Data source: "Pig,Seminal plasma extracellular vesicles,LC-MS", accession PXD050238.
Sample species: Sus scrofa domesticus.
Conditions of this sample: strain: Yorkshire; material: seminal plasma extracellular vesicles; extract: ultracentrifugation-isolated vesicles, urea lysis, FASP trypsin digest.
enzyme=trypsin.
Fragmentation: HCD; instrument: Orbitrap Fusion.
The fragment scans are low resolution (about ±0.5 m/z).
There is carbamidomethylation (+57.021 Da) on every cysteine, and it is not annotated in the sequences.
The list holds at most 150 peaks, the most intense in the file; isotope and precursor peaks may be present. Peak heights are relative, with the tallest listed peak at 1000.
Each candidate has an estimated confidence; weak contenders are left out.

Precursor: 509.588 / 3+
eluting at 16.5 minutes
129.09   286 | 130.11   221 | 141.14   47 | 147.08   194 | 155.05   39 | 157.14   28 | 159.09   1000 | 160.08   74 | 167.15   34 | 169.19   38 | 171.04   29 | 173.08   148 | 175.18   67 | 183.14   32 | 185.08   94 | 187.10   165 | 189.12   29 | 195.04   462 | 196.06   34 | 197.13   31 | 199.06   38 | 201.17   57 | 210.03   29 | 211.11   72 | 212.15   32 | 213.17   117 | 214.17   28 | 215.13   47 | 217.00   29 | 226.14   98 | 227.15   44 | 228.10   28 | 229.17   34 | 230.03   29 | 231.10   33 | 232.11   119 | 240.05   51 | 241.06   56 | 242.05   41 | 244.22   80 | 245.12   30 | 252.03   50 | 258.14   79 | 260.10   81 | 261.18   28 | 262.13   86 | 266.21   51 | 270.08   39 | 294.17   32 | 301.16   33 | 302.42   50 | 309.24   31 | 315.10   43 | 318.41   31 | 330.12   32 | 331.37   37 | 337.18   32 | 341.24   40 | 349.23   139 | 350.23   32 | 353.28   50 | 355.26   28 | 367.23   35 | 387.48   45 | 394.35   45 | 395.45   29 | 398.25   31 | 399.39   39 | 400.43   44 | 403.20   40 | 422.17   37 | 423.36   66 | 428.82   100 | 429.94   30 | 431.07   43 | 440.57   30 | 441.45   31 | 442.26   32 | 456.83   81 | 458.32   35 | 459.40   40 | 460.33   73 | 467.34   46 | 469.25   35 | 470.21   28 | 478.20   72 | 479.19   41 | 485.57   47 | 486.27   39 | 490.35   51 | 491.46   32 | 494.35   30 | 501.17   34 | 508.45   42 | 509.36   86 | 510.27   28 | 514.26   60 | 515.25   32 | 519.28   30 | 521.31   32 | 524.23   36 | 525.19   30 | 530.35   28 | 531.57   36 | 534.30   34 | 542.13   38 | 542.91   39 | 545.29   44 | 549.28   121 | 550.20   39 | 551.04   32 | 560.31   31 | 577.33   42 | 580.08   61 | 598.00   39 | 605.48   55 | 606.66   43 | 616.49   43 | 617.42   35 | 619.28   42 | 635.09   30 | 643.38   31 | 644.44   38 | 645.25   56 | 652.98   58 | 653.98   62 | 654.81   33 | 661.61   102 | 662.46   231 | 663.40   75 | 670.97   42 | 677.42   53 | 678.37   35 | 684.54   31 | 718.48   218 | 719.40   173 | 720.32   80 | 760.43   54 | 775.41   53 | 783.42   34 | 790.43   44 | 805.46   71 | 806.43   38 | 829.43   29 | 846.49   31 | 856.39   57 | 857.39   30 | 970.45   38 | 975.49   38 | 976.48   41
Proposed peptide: SVQELNHGLAESDK, probability 99%
PTMs: none | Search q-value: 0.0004
Peak labels: [(129.09, "y1-18"), (147.08, "y1"), (159.09, "a2"), (187.10, "b2"), (244.22, "y2-18"), (262.13, "y2"), (349.23, "y3"), (350.23, "y3 isotope"), (428.82, "y8(2+)"), (478.20, "y4"), (549.28, "y5"), (550.20, "y5 isotope"), (662.46, "y6"), (663.40, "y6 isotope"), (970.45, "y9")]